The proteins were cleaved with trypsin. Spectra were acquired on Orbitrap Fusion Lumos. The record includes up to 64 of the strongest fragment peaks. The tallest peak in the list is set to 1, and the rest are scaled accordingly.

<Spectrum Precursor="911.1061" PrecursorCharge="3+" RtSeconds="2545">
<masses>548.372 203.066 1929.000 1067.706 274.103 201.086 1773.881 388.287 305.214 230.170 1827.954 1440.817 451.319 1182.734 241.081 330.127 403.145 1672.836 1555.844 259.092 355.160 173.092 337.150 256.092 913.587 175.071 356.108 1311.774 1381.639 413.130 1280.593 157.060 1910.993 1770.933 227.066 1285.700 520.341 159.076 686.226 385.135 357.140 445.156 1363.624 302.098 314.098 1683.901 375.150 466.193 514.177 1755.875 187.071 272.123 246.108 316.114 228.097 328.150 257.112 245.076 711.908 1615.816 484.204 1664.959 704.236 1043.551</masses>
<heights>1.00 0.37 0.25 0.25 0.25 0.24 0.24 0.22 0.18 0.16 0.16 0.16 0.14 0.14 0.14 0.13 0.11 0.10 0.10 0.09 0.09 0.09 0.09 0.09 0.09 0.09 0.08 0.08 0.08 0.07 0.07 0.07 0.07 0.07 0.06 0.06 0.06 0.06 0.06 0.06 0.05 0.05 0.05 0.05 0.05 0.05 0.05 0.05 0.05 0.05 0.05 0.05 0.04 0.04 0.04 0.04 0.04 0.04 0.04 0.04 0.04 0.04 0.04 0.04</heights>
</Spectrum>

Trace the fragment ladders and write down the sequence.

The 3+ precursor ion, m/z 911.1061, has neutral mass 2730.296 Da.

The y ions, taken from the C-terminus, build up from water plus a proton (19.018):
y1 451.319: +432.301 = K(+304.21)
y2 548.372: +97.053 = P
y4 1067.706: +519.334 = a gap consistent with K(+304.21) + S
y5 1182.734: +115.028 = D
y6 1311.774: +129.040 = E
y7 1440.817: +129.043 = E
y8 1555.844: +115.027 = D
y9 1683.901: +128.057 = Q
y10 1770.933: +87.032 = S
y11 1827.954: +57.021 = G
y12 1929.000: +101.046 = T
MH+ - last y ion: 802.30 = a gap (residues unknown)

b ladder (N-terminus first), start = proton (1.007):
b2 203.066: +202.059 = a gap consistent with A + M, or D + S
b3 274.103: +71.037 = A
b4 403.145: +129.042 = E
b ion 704.236: +301.091 = a gap consistent with D + W

b 704.236 plus y 1929.000 differs from the neutral mass plus two protons by 99.08 = V

Reading, N- to C-terminus: <202.059>AE<301.091>VTGSQDEED<519.334>PK(tmtpro) (unresolved stretches are given as masses).

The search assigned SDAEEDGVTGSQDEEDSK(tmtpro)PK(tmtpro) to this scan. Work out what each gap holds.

SD accounts for the 202.059 gap (calc. 202.059).
EDG accounts for the 301.091 gap (calc. 301.091).
SK(tmtpro) accounts for the 519.334 gap (calc. 519.334).
Whole peptide: calculated 2730.296 Da, measured 2730.296.

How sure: 99%
Interpreted peaks: 548.372: y2, 203.066: b2, 1929.000: y12, 1067.706: y4, 274.103: b3, 201.086: int. AE, 305.214: intact tag, 1827.954: y11, 1440.817: y7, 451.319: y1, 1182.734: y5, 241.081: int. EE-H2O, 330.127: int. AEE, 403.145: b4, 1555.844: y8, 259.092: int. EE, 173.092: int. AE-CO, 256.092: b3-H2O, 175.071: a2, 1311.774: y6, 1910.993: y12-H2O, 1770.933: y10, 227.066: int. ED-H2O, 520.341: int. SK(tmtpro), 159.076: int. TG, 686.226: b7-H2O, 385.135: b4-H2O, 445.156: int. DAEE, 302.098: int. EDG, 1683.901: y9, 375.150: a4, 514.177: b5-H2O, 187.071: int. DA, 272.123: int. DGV, 246.108: a3, 316.114: int. DAE, 245.076: int. ED, 711.908: y7-H2O²⁺, 704.236: b7